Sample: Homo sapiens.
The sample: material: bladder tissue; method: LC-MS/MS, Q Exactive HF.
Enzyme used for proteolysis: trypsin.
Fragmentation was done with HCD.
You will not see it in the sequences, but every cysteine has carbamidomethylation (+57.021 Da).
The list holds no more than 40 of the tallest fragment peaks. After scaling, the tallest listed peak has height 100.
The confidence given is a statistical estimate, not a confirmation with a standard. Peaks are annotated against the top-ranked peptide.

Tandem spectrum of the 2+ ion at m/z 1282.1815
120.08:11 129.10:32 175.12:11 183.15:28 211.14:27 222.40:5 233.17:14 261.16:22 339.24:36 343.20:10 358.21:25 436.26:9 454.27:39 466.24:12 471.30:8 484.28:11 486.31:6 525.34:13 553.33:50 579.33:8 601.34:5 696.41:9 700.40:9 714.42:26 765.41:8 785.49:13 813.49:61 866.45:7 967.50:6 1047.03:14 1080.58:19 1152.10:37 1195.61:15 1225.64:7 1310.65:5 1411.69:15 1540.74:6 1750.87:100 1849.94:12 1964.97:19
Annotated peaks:
y1	175.12
y3	466.24
y4	579.33
y5	765.41
y6	866.45
y7	967.50
y8	1080.58
y9	1195.61
y10	1310.65
y11	1411.69
y12	1540.74
y14	1750.87
y15	1849.94
y16	1964.97
y17++	1047.03
y19++	1152.10
y20++	1225.64
b2	261.16
b3	358.21
b4	471.30
b6	714.42
b7	813.49
b6-H2O	696.41
a2	233.17
a7	785.49
internal PI-CO	183.15
internal PI	211.14
internal PIK	339.24
internal KDV	343.20
internal PIKD	454.27
internal FPIK	486.31
internal PIKDV	553.33
immonium F	120.08
Candidate sequences:
1) IFPIKDVPLETDDLTTWLYQR (0.99)
PTMs: none
Elemental formula: C120H183N27O35
Share of listed intensity explained: 89%
Bonds covered: 18 of 20
Protein match: Acyl-CoA:lysophosphatidylglycerol acyltransferase 1 (LPGAT1, Q92604)
Precursor neutral mass: 2562.348 Da